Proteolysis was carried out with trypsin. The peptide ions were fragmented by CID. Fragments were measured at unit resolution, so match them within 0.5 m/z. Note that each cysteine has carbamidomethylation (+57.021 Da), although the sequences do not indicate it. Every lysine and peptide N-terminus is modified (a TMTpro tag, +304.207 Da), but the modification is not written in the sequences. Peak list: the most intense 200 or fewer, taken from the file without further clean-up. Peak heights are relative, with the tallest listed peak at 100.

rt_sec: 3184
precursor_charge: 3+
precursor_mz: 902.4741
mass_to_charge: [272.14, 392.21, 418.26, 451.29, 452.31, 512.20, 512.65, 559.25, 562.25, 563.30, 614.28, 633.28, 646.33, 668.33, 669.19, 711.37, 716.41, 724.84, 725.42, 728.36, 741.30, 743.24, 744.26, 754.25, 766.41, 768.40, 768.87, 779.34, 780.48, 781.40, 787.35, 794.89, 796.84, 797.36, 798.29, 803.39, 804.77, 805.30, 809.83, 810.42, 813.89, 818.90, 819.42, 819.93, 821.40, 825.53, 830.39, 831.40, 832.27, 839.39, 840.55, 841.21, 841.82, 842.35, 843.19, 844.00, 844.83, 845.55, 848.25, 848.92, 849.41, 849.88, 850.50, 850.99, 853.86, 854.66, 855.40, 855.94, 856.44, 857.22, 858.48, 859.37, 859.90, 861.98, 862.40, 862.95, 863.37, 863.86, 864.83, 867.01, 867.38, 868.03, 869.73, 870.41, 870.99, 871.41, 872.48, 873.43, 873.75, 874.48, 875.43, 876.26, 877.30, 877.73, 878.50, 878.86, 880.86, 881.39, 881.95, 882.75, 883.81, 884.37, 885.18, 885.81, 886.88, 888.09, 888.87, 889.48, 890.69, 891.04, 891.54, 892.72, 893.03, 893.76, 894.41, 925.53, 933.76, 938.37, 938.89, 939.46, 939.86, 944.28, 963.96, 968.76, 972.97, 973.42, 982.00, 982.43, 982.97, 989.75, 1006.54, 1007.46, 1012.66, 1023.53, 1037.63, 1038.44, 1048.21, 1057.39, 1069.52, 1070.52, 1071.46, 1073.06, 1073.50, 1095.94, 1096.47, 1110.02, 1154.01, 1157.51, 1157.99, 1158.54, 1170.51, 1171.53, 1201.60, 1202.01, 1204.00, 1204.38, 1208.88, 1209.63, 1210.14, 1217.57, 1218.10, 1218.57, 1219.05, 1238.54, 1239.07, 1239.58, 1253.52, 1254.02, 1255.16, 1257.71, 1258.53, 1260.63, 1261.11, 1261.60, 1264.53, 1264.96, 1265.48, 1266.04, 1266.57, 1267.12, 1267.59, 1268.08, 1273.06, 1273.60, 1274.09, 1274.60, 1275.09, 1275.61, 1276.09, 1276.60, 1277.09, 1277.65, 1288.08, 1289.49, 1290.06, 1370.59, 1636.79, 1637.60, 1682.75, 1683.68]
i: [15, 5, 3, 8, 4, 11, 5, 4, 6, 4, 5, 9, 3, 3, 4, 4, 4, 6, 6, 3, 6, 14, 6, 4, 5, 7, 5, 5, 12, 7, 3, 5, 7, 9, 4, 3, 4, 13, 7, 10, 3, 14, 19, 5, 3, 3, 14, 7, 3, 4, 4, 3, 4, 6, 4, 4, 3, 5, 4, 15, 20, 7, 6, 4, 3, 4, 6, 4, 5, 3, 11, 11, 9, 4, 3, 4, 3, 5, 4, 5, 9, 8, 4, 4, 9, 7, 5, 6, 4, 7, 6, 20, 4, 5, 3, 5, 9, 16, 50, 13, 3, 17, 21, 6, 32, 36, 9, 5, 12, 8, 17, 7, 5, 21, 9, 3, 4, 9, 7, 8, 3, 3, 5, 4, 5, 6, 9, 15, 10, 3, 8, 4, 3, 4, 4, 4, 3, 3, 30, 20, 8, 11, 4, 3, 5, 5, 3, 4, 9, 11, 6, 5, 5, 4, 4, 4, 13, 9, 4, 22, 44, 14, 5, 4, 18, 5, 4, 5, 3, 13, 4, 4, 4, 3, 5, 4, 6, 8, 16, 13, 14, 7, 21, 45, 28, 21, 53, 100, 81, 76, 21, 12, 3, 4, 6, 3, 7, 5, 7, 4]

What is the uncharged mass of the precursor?
That works out to 2704.400 Da: (m/z − 1.00728) × 3.

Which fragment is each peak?
y2+	272.14
b1+	392.21
b7++	512.20
y5+	559.25
b4+	633.28
y6+	646.33
y7+	743.24
y7+ isotope	744.26
b5+	780.48
b5+ isotope	781.40
b13++	819.42
y8+	830.39
y8+ isotope	831.40
b6-H2O+	849.41
b14-H2O++	858.48
b6+ or b14++	867.38
y9-NH3+	884.37
b16++	938.37
b17++	982.43
b7+	1023.53
y11+	1069.52
y11+ isotope	1070.52
y23++	1157.99
y12+	1170.51
y12+ isotope	1171.53
b22++	1218.10
b23++	1266.57
y14+	1370.59
y17+	1682.75
y17+ isotope	1683.68

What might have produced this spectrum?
{"SGLAFSRPSQLSTPAASPSASEPR": "99%"}

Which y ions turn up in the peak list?
y2, y5, y6, y7, y8, y11, y12, y14, y17 and y23.

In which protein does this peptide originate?
F-box/WD repeat-containing protein 9 (FBXW9, Q5XUX1), residues 43 to 66.

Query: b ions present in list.
b1, b4, b5, b7, b13, b16, b17, b22 and b23.

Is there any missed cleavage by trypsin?
There are none.